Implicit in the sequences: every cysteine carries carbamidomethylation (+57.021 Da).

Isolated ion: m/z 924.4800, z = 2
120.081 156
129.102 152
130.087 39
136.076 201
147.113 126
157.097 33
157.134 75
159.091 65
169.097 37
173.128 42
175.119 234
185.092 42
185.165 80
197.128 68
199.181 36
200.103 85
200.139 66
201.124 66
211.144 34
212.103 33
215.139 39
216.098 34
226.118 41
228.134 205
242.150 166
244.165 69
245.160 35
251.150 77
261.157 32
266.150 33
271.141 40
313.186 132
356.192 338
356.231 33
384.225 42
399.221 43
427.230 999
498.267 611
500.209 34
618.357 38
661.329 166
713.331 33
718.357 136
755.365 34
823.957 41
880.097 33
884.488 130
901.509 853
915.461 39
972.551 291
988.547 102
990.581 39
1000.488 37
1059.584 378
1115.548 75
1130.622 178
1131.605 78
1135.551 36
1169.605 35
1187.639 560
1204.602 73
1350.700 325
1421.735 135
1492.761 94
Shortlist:
  [+43.0058]-ALQAAYGASAPSVTSAALR 99%
Modifications: carbamylation on the N-terminus
Molecular formula: C79H130N24O27
Calculated monoisotopic mass: 1846.9537 Da
Share of listed intensity explained: 76%
Bond coverage: 11 of 18
Protein match: Aflatoxin B1 aldehyde reductase member 2 (AKR7A2, O43488)
Position in protein: 279-297
Organism: Homo sapiens
Measured neutral mass: 1846.945 Da
Order not fixed by the main ion series: A1-L2, P11-V13, T14-L18
Interpreted peaks: 175.119 = y1, 618.357 = y6, 901.509 = y9, 972.551 = y10, 1059.584 = y11, 1130.622 = y12, 1187.639 = y13, 1350.700 = y14, 1421.735 = y15, 228.134 = b2, 356.192 = b3, 427.230 = b4, 498.267 = b5, 661.329 = b6, 718.357 = b7, 884.488 = y9-NH3, 200.139 = a2, 157.097 = internal-PS-CO, 169.097 = internal-AP, 173.128 = internal-VT-CO, 185.092 = internal-PS, 200.103 = internal-QA, 201.124 = internal-VT, 216.098 = internal-GAS, 242.150 = internal-LQ, 271.141 = internal-QAA, 313.186 = internal-LQA, 384.225 = internal-LQAA, 136.076 = immonium Y

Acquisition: organism=Homo sapiens. Recorded for this sample: run type: fraction series; strain: HEK293; material: cells; dose: 250 µg peptide; fraction: 06. The proteins had been digested by trypsin. Tandem mass spectra were obtained by HCD.